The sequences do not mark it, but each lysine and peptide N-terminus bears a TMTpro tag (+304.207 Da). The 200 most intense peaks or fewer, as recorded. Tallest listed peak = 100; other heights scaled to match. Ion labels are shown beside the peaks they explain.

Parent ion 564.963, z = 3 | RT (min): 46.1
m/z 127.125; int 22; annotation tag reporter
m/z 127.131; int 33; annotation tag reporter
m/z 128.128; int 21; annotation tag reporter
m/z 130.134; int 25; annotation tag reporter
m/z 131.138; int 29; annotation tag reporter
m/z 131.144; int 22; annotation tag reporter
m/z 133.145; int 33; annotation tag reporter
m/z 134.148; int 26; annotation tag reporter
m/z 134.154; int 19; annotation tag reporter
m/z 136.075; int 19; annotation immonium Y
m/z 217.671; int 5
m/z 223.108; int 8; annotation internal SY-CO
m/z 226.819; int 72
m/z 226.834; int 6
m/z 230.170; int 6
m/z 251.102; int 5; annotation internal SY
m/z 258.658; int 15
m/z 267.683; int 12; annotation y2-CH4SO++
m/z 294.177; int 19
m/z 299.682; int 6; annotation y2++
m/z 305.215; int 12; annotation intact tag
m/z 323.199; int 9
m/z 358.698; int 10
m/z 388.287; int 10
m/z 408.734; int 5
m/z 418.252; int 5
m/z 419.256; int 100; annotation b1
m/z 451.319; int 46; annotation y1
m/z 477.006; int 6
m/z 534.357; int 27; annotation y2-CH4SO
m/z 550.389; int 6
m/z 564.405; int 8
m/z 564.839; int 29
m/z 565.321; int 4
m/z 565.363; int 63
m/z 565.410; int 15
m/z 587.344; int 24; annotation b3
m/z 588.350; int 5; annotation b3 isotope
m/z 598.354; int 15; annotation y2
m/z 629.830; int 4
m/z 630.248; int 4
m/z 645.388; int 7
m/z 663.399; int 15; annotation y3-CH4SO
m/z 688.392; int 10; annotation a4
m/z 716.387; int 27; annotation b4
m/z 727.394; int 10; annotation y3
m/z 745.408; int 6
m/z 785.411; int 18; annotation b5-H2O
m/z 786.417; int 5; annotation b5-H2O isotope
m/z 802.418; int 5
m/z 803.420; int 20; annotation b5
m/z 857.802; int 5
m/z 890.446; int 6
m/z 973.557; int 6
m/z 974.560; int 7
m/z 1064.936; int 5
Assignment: NPAESYEM[Oxidation]K
Reliability: near certain, 99%
PTMs: oxidation on M8
Elemental formula: C61[13C]14H119N13[15N]4O24S
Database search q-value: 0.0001
From protein: Uncharacterized protein TP-0789 domain-containing protein (Bd3159, Q6MIJ7)
Species: Bdellovibrio bacteriovorus
Neutral mass: 1691.867 Da

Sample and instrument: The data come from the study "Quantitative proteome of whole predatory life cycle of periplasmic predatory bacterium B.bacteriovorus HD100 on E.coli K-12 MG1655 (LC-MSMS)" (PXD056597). Sample source (organism): Bdellovibrio bacteriovorus HD100. Experimental condition: strain: HD100 and K-12 MG1655; material: cell pellet; genotype: wild type; medium: Ca/HEPES buffer. Protease used: trypsin. Measurements were performed with Orbitrap Fusion Lumos as the instrument.